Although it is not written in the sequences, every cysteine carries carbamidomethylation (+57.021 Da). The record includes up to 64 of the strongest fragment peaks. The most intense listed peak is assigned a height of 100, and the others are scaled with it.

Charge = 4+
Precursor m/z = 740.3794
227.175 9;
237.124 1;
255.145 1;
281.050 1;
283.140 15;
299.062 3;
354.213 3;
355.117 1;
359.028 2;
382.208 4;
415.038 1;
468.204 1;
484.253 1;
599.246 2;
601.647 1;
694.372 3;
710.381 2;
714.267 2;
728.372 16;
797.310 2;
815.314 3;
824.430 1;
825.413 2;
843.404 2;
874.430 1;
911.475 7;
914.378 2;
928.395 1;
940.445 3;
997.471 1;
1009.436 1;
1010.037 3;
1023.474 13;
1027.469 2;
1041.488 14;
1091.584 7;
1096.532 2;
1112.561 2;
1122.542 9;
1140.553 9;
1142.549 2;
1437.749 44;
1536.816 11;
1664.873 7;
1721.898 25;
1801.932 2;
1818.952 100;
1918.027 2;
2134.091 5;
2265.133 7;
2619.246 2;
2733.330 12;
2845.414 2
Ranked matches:
1. ILLCGHMDTVPGQVPVRIEDGYLYGR 99%
Modifications: only the fixed ones
Theoretical neutral mass: 2957.4892 Da
Precursor error: -0.2 ppm
Share of listed intensity explained: 84%
Taxon: Nitrososphaera viennensis
Peaks accounted for:
m/z 227.175: b2
m/z 283.140: internal PGQ
m/z 355.117: internal CGH
m/z 382.208: internal VPGQ
m/z 468.204: internal LCGH
m/z 694.372: b6
m/z 710.381: internal PVRIED
m/z 728.372: y6
m/z 824.430: y14-NH3^2
m/z 825.413: b7
m/z 843.404: y7
m/z 940.445: b8
m/z 1010.037: y18^2
m/z 1023.474: b9-H2O
m/z 1041.488: b9
m/z 1112.561: a10
m/z 1122.542: b10-H2O
m/z 1140.553: b10
m/z 1437.749: y12
m/z 1536.816: y13
m/z 1664.873: y14
m/z 1721.898: y15
m/z 1801.932: y16-NH3
m/z 1818.952: y16
m/z 1918.027: y17
m/z 2134.091: y19
m/z 2265.133: y20
m/z 2619.246: y23
m/z 2845.414: y25

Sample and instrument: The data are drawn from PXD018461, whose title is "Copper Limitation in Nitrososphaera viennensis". Derived from Nitrososphaera viennensis EN76. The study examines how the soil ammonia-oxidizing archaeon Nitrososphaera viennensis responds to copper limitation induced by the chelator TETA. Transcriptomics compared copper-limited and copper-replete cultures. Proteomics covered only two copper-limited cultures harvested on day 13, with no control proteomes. Biomass filtered, bead-beating lysis, TRIzol protein extraction, methanol/acetone wash, in-solution Lys-C/trypsin digestion, desalting; 0.5 µg peptides on EASY-Spray C18, label-free DDA HCD on Q Exactive Plus. Sample conditions: strain: EN76; material: cells; treatment: copper limitation (TETA chelator); time: 13 days; extract: TRIzol protein extract. Protease for the digest: trypsin. Data were collected on Q Exactive Plus. The peak lists were processed by MaxQuant, which moves fragments of known charge to their 1+ m/z.